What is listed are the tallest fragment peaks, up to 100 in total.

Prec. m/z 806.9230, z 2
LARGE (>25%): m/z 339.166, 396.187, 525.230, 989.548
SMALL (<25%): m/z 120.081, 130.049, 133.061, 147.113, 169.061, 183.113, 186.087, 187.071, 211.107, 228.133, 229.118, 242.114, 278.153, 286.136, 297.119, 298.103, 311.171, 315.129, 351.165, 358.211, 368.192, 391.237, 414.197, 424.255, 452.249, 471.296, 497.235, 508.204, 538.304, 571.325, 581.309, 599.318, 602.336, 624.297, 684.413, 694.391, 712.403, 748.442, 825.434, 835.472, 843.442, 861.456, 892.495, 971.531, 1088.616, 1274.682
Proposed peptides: {"(-17.03)-QVQGEVPGSPIFIMK": "high"}
Mods: cyclisation to pyroglutamate on the N-terminus; Chemical formula: C74H117N17O21S; Theoretical neutral mass: 1611.8331 Da; Explained intensity: 88%; Backbone bonds with an ion: 12 of 14; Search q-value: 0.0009
Annotated peaks: 147.113 y1, 278.153 y2, 391.237 y3, 538.304 y4, 748.442 y6, 835.472 y7, 892.495 y8, 989.548 y9, 1088.616 y10, 1274.682 y12, 211.107 b2, 339.166 b3, 396.187 b4, 525.230 b5, 624.297 b6, 971.531 y9-H2O, 508.204 b5-NH3, 183.113 a2, 311.171 a3, 368.192 a4, 497.235 a5, 169.061 internal GE-H2O, 186.087 internal QG, 187.071 internal GE, 228.133 internal VQ, 229.118 internal EV, 242.114 internal PGS, 297.119 internal QGE-H2O, 315.129 internal QGE, 358.211 internal PIF, 414.197 internal VQGE, 452.249 internal PGSPI, 471.296 internal PIFI, 599.318 internal PGSPIF, 602.336 internal PIFIM, 120.081 imm(F)

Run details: The sample is from Arabidopsis thaliana. Sample details: strain: Col-0; material: root; treatment: biotin 150 µM, 1 h; extract: streptavidin pull-down of biotinylated proteins. Protease: trypsin. Instrument = Q Exactive HF. Peaks come from MaxQuant's processed lists, in which most multiply charged fragments are given as 1+.